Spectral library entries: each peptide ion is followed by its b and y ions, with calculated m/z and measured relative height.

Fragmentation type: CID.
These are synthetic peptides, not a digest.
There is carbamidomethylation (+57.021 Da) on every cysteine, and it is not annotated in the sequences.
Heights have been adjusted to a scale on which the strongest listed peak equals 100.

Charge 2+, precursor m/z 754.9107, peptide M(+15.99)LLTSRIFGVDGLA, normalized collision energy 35
261.127: 2 b2, 374.211: 2 b3, 375.187: 11 y4, 474.256: 2 y5,
475.258: 2 b4, 489.776: 2 b8(2+), 518.286: 6 b9(2+), 531.277: 10 y6,
562.291: 3 b5, 568.309: 14 y11(2+), 624.851: 12 y12(2+), 625.334: 17 b11(2+),
653.845: 75 b12(2+), 678.346: 21 y7, 681.393: 6 y13(2+), 710.387: 100 b13(2+),
718.392: 15 b6, 791.430: 5 y8, 831.476: 19 b7, 947.531: 2 y9,
978.544: 37 b8, 1034.563: 8 y10, 1035.566: 8 b9, 1134.634: 67 b10,
1135.611: 38 y11, 1248.695: 6 y12, 1249.661: 8 b11, 1306.682: 4 b12

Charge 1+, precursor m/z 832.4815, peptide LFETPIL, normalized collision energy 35
245.186: 1 y2, 261.160: 5 b2, 342.239: 100 y3, 390.202: 1 b3,
443.286: 21 y4, 491.250: 34 b4, 572.329: 6 y5, 588.303: 12 b5,
701.387: 69 b6, 719.397: 5 y6

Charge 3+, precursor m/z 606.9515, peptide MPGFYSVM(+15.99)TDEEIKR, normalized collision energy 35
229.101: 2 b2, 286.122: 1 b3, 303.214: 2 y2, 337.695: 3 y5(2+),
416.298: 2 y3, 433.190: 3 b4, 445.733: 1 y7(2+), 519.250: 5 y8(2+),
545.341: 3 y4, 568.784: 3 y9(2+), 596.254: 3 b5, 612.300: 3 y10(2+),
674.383: 5 y5, 693.832: 29 y11(2+), 767.366: 10 y12(2+), 782.354: 3 b7,
789.410: 5 y6, 795.877: 50 y13(2+), 822.868: 5 b14(2+), 844.403: 100 y14(2+),
890.458: 5 y7, 1037.493: 1 y8

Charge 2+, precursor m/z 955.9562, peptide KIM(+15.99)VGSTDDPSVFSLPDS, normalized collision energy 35
318.130: 41 y3, 389.222: 2 b3, 431.214: 9 y4, 488.290: 2 b4,
518.246: 3 y5, 623.803: 1 b12(2+), 632.344: 3 b6, 665.314: 18 y6,
697.337: 3 b13(2+), 733.391: 2 b7, 740.853: 5 b14(2+), 764.383: 1 y7,
797.395: 17 b15(2+), 845.921: 3 b16(2+), 848.418: 5 b8, 851.415: 2 y8,
903.435: 10 b17(2+), 948.467: 1 y9, 963.445: 7 b9, 1063.494: 3 y10,
1147.530: 4 b11, 1178.521: 1 y11, 1246.598: 37 b12, 1279.569: 1 y12,
1366.601: 1 y13, 1393.667: 16 b13, 1423.622: 2 y14, 1480.699: 8 b14,
1522.691: 2 y15, 1593.783: 100 b15

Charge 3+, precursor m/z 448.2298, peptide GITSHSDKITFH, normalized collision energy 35
156.077: 4 y1, 171.113: 6 b2, 259.142: 1 y4(2+), 272.160: 2 b3,
303.145: 1 y2, 323.190: 3 y5(2+), 380.703: 2 y6(2+), 404.193: 8 y3,
413.706: 2 b8(2+), 424.219: 6 y7(2+), 470.248: 2 b9(2+), 492.749: 13 y8(2+),
496.251: 2 b5, 517.277: 7 y4, 520.772: 7 b10(2+), 536.265: 11 y9(2+),
583.283: 2 b6, 586.788: 100 y10(2+), 594.306: 5 b11(2+), 645.372: 1 y5,
698.310: 2 b7, 847.431: 2 y7

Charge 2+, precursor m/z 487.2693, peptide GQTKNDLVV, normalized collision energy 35
186.087: 2 b2, 217.155: 7 y2, 287.135: 1 b3, 379.196: 6 b7(2+),
415.230: 24 b4, 428.730: 100 b8(2+), 687.404: 2 y6, 757.384: 26 b7,
788.451: 5 y7, 856.452: 21 b8

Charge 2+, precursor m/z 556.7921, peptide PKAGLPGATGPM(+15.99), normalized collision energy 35
166.053: 2 y1, 226.155: 8 b2, 263.106: 14 y2, 297.192: 3 b3,
311.190: 2 b7(2+), 320.127: 13 y3, 354.214: 2 b4, 421.175: 13 y4,
425.743: 2 b10(2+), 467.298: 71 b5, 474.269: 5 b11(2+), 492.212: 2 y5,
508.266: 1 y11(2+), 564.350: 6 b6, 621.372: 4 b7, 646.286: 100 y7,
692.409: 16 b8, 759.371: 3 y8, 793.457: 16 b9, 816.392: 2 y9,
850.478: 15 b10, 887.429: 6 y10, 947.531: 9 b11

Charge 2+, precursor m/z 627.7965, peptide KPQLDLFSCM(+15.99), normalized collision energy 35
226.155: 6 b2, 326.084: 29 y2, 354.214: 3 b3, 413.116: 50 y3,
465.258: 2 b8(2+), 467.298: 12 b4, 545.273: 4 b9(2+), 560.184: 25 y4,
582.325: 17 b5, 673.268: 11 y5, 695.409: 36 b6, 788.295: 8 y6,
842.477: 100 b7, 901.379: 4 y7, 929.509: 42 b8, 1029.438: 7 y8,
1089.540: 41 b9

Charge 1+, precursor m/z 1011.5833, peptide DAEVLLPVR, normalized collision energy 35
316.114: 3 b3, 371.240: 5 y3, 415.182: 6 b4, 484.324: 3 y4,
528.266: 7 b5, 597.408: 3 y5, 641.350: 3 b6, 696.477: 41 y6,
825.519: 2 y7, 896.556: 100 y8

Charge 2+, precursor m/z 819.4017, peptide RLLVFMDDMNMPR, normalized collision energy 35
270.192: 1 b2, 272.172: 10 y2, 380.731: 1 b6(2+), 383.277: 1 b3,
403.212: 6 y3, 439.678: 2 y7(2+), 482.345: 6 b4, 495.758: 4 b8(2+),
505.199: 2 y8(2+), 517.255: 3 y4, 561.278: 5 b9(2+), 578.733: 24 y9(2+),
618.299: 4 b10(2+), 628.267: 4 y10(2+), 629.413: 7 b5, 648.296: 100 y5,
683.819: 16 b11(2+), 684.809: 19 y11(2+), 732.346: 6 b12(2+), 741.351: 7 y12(2+),
760.454: 10 b6, 763.323: 89 y6, 875.481: 68 b7, 878.349: 7 y7,
990.508: 91 b8, 1009.390: 13 y8, 1121.548: 7 b9, 1156.458: 5 y9,
1235.591: 10 b10, 1255.527: 5 y10, 1366.632: 18 b11, 1368.611: 11 y11,
1463.684: 3 b12, 1481.695: 7 y12

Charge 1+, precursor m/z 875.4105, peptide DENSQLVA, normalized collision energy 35
446.152: 1 b4, 574.210: 8 b5, 631.341: 1 y6, 687.294: 52 b6,
786.363: 100 b7

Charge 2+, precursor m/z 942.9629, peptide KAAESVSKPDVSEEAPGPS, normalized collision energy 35
357.177: 53 y4, 400.219: 2 b4, 428.214: 10 y5, 487.251: 1 b5,
586.320: 10 b6, 673.352: 8 b7, 729.360: 6 b14(2+), 764.878: 5 b15(2+),
773.331: 4 y8, 801.446: 49 b8, 813.404: 9 b16(2+), 841.915: 19 b17(2+),
843.397: 4 y17(2+), 872.400: 5 y9, 890.442: 10 b18(2+), 898.499: 1 b9,
1013.526: 11 b10, 1084.479: 36 y11, 1112.595: 17 b11, 1199.627: 4 b12,
1212.574: 5 y12, 1299.606: 9 y13, 1328.669: 6 b13, 1398.675: 2 y14,
1457.712: 15 b14, 1485.707: 4 y15, 1528.749: 100 b15, 1682.823: 1 b17

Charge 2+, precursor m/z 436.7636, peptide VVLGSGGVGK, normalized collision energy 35
199.144: 35 b2, 204.134: 1 y2, 312.228: 9 b3, 337.695: 12 y8(2+),
369.250: 2 b4, 387.229: 2 y9(2+), 417.246: 3 y5, 456.282: 1 b5,
504.278: 5 y6, 561.299: 31 y7, 669.393: 1 b8, 674.383: 100 y8,
773.452: 2 y9

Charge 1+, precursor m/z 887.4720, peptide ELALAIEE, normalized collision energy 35
314.171: 7 b3, 390.187: 3 y3, 427.255: 9 b4, 461.224: 8 y4,
498.292: 59 b5, 574.308: 13 y5, 611.376: 100 b6, 645.345: 10 y6,
740.419: 77 b7, 758.429: 2 y7